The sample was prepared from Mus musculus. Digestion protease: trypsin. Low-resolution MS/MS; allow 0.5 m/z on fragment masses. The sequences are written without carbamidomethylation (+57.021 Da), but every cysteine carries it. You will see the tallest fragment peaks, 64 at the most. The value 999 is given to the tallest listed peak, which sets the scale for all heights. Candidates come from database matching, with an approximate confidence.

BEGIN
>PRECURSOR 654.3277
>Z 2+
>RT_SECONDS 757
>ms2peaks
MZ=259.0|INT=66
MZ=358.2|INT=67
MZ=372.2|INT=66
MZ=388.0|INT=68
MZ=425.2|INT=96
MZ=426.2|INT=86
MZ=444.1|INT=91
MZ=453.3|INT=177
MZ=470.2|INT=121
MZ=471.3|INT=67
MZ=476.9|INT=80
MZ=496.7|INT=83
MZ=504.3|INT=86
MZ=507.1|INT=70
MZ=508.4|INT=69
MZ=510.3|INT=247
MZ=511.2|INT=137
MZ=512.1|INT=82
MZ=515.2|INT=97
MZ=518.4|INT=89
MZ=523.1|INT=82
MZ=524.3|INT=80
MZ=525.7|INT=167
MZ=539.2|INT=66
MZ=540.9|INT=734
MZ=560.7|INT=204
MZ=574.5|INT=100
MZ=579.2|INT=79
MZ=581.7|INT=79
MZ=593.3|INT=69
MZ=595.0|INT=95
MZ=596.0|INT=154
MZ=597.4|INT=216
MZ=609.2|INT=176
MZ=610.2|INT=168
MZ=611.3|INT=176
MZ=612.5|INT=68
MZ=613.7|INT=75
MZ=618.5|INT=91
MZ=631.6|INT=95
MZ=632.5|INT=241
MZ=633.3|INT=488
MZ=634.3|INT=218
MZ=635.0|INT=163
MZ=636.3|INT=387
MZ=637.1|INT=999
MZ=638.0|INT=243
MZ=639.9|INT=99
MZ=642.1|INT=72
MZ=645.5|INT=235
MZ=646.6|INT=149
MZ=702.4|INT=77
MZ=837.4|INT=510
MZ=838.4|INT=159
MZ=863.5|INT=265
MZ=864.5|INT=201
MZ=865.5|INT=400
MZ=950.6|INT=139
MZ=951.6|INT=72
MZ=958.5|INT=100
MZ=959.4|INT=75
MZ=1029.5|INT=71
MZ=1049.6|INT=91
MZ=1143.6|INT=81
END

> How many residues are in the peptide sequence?
Peptide length = 11 residues.

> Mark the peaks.
y4 (504.3), y5 +E (633.3), y7 +GF (837.4), y8 +L (950.6), y9 +V (1049.6), b2 +EE (259.0), b4-H2O (453.3), b5-H2O (510.3), b9-NH3 (1029.5), prec-H2O 2+ (645.5), y5 isotope (634.3), y7 isotope (838.4), y8 isotope (951.6)

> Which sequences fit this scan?
EEVLGFEELSR, probability 99%

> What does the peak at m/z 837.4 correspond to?
The ion y7 gives the peak at m/z 837.4; it corresponds to the last 7 residues (GFEELSR), charge 1+.

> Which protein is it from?
Centrosomal protein of 295 kDa (Cep295, Q8BQ48), residues 2192 to 2202.

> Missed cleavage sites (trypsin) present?
The peptide contains none.